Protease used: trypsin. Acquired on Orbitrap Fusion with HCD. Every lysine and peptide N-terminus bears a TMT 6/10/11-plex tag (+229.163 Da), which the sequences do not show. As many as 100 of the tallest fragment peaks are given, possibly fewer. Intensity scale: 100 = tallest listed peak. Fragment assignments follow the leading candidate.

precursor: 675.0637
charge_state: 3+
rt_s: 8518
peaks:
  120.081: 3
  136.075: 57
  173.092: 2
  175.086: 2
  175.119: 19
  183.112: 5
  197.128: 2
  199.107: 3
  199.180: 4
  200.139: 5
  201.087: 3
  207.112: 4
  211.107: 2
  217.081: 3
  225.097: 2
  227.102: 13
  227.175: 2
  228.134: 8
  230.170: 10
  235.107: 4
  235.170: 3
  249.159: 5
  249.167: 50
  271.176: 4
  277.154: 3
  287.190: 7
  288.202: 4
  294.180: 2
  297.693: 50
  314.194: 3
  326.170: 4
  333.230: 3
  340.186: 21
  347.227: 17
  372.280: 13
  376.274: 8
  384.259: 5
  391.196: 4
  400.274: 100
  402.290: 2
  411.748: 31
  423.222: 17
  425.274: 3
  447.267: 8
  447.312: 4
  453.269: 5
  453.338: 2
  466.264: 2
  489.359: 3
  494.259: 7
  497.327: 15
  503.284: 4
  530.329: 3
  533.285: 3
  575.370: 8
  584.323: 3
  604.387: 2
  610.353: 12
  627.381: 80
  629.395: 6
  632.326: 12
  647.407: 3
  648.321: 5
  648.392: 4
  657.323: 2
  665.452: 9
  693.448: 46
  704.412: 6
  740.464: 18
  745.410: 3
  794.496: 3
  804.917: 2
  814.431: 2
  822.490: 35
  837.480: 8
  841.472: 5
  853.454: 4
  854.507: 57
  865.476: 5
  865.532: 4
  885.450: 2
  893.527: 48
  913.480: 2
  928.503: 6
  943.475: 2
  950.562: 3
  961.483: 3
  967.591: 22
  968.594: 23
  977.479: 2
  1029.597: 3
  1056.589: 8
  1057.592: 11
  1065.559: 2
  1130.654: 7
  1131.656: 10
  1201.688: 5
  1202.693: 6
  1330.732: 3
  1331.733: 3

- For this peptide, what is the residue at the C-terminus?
  Arginine, symbol R.

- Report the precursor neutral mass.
  That works out to 2022.169 Da: (m/z − 1.00728) × 3.

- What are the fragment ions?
  * 175.119 = y1 +R
* 288.202 = y2 +I
* 530.329 = y4 +EL
* 627.381 = y5 +P
* 314.194 = y5^2
* 740.464 = y6 +I
* 854.507 = y7 +N
* 967.591 = y8 +L
* 1130.654 = y9 +Y
* 1201.688 = y10 +A
* 1330.732 = y11 +E
* 287.190 = b1 +G
* 400.274 = b2 +L
* 497.327 = b3 +P
* 693.448 = b5 +PV
* 822.490 = b6 +E
* 893.527 = b7 +A
* 1056.589 = b8 +Y
* 271.176 = y2-17
* 384.259 = y3-17
* 610.353 = y5-17
* 837.480 = y7-17
* 950.562 = y8-17
* 372.280 = a2
* 665.452 = a5
* 794.496 = a6
* 865.532 = a7
* 173.092 = int. EA-28
* 197.128 = int. PV
* 199.107 = int. PE-28
* 199.180 = int. LI-28
* 200.139 = int. LN-28
* 201.087 = int. EA
* 207.112 = int. AY-28
* 227.102 = int. PE
* 227.175 = int. LI
* 228.134 = int. LN
* 235.107 = int. AY
* 249.159 = int. YL-28
* 277.154 = int. YL
* 294.180 = int. PPV
* 326.170 = int. PVE
* 340.186 = int. IPE
* 391.196 = int. YLN
* 423.222 = int. PPVE
* 453.269 = int. IPEL
* 494.259 = int. PPVEA
* 657.323 = int. PPVEAY
* 136.075 = imm. Y
* 230.170 = intact tag
* 968.594 = y8 13C
* 1202.693 = y10 13C
* 1331.733 = y11 13C

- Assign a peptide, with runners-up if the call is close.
  GLPPVEAYLNIPELIR [99%]

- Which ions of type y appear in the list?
  y1, y2, y4, y5, y6, y7, y8, y9, y10 and y11.

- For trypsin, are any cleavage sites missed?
  None.